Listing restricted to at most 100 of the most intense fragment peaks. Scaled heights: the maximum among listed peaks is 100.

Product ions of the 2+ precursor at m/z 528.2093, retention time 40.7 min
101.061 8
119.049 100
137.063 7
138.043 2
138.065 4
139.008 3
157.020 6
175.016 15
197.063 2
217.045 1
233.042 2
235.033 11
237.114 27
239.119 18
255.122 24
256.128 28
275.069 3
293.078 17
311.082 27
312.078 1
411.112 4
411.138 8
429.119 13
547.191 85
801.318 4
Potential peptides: no peptide assigned
Neutral mass: 1054.404 Da

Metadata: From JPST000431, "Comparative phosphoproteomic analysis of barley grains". Digested with trypsin. Data acquired on TripleTOF 5600.